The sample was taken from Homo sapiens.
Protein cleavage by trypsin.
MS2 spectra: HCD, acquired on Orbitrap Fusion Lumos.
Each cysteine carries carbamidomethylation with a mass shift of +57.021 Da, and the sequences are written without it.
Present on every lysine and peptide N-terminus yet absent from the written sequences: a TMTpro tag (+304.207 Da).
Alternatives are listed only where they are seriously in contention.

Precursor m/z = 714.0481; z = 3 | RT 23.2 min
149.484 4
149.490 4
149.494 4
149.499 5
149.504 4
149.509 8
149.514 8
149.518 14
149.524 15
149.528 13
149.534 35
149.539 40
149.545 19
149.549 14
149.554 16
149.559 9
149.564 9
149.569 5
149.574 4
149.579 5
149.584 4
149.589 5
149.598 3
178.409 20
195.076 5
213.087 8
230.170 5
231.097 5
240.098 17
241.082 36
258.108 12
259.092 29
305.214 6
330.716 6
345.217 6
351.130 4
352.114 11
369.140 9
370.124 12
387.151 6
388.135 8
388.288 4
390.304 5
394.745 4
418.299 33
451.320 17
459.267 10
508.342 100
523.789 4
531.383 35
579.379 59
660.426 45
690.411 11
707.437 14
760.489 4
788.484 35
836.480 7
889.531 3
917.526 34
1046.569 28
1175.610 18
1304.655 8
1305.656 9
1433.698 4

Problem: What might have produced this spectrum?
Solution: ILEQEEEEEQAGK (very high, 99%)

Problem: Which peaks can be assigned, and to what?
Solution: y2+ 508.342 | y3+ 579.379 | b3+ 660.426 | int EE-H2O 241.082 | b2+ 531.383 | b4+ 788.484 | b5+ 917.526 | b1+ 418.299 | int EE 259.092 | b6+ 1046.569 | b7+ 1175.610 | y1+ 451.320 | int EQ-H2O 240.098 | y4+ 707.437 | int EEE-H2O 370.124 | int EQ 258.108 | y4-NH3+ 690.411 | b8+ 13C 1305.656 | int EQE-H2O 369.140 | b8+ 1304.655 | int EEE 388.135 | y5+ 836.480 | whole tag 305.214 | int EQE 387.151 | a1+ 390.304 | int EE-CO 231.097 | b9+ 1433.698 | a4+ 760.489 | a5+ 889.531

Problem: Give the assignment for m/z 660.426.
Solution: m/z 660.426 is due to b3+, that is, the first 3 residues (ILE), charge 1+.

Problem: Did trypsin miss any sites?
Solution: None were missed.